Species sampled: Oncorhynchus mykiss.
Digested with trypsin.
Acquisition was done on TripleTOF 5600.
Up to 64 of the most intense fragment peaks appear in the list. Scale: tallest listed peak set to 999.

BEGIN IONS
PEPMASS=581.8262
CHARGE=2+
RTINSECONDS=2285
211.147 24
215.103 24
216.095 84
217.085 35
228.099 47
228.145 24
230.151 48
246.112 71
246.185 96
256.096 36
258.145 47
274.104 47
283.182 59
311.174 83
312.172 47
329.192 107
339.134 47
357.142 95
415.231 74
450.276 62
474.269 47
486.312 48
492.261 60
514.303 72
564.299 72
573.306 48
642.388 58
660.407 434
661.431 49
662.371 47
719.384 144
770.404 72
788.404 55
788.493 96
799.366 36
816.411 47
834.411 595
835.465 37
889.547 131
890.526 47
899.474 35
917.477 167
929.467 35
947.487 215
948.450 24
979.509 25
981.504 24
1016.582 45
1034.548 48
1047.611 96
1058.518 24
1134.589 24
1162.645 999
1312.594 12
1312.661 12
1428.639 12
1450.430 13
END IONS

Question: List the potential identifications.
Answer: DGTTKPLGFVK
Chance of being right: 99%

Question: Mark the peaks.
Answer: 246.185: y2; 450.276: y4; 660.407: y6; 788.493: y7; 889.547: y8; 1047.611: y10; 274.104: b3; 770.404: b8; 917.477: b9; 256.096: b3-H2O; 357.142: b4-H2O; 899.474: b9-H2O; 246.112: a3; 573.306: p-NH3++; 1162.645: p; 415.231: int. PLGF; 514.303: int. PLGFV

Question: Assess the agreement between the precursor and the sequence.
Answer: Error in ppm: -1.3 (calculated m/z 581.8270).